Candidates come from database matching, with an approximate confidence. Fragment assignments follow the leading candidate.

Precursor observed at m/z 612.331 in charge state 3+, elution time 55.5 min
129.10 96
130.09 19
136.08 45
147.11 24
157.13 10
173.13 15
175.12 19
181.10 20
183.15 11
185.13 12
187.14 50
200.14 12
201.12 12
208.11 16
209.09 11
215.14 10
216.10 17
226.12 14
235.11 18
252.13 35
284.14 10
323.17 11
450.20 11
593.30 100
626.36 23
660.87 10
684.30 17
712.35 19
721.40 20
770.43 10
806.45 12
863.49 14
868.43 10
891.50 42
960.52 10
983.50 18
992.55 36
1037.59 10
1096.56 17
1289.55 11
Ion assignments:
imm(Y): 136.08
y1: 175.12
internal-LT-CO: 187.14
b2-H2O: 208.11
b2-NH3: 209.09
internal-LT: 215.14
internal-TN: 216.10
b2: 226.12
y5: 593.30
y12^2: 660.87
b7-H2O: 712.35
y6: 721.40
y8: 891.50
b10-H2O: 983.50
y9: 992.55
Leading candidate: QPAAFTNLTGLKPTYGR
Match confidence: 0.90
Lower-ranked matches: -
Modifications: none
Elemental formula: C83H131N23O24
Theoretical neutral mass: 1833.9737 Da
Intensity explained: 49%
Bond coverage: 7 of 16
Measured neutral mass: 1833.971 Da
Order not fixed by the main ion series: Q1-P2, A3-F5, T6-L8, G10-L11, P13-G16

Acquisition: Cleavage enzyme: trypsin. Fragmentation by HCD; spectra measured on Q Exactive.